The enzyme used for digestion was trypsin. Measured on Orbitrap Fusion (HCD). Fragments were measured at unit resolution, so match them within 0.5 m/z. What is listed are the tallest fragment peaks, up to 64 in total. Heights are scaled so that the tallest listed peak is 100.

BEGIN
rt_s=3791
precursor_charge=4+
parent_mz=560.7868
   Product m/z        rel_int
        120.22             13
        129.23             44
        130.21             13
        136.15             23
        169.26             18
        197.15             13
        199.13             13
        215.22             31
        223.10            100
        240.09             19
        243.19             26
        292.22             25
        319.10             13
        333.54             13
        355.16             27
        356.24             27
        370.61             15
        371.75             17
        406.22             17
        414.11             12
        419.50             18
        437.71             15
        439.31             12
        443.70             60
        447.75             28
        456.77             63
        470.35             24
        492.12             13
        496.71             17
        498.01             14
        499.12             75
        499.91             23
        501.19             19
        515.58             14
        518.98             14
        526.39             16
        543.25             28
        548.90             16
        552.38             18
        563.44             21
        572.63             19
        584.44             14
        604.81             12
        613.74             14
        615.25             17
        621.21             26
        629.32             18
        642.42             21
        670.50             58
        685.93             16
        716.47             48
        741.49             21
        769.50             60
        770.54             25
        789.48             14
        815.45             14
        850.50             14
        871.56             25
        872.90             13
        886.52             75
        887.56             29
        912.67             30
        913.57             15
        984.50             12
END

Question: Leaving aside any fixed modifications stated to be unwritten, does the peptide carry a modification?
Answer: The answer is no.

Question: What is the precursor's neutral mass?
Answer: A neutral mass of 2239.118 Da follows from (m/z − 1.00728) × 4.

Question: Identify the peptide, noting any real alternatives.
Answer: SYYKEVTLLEQPFVHDGSK (very high)

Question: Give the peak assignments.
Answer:
- a2, 223.10
- y8, 886.52
- y8++, 443.70
- y1-H2O, 129.23
- y8 iso1, 887.56
- y5, 543.25
- b7, 871.56
- imm Y, 136.15
- y6, 642.42
- y10++, 572.63
- y4, 406.22
- y7, 789.48
- imm F, 120.22
- b8, 984.50
- b3, 414.11

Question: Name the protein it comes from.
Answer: Elongation factor Ts (tsf, A9W4G4), residues 240 to 258.

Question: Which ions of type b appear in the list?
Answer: b3, b7 and b8.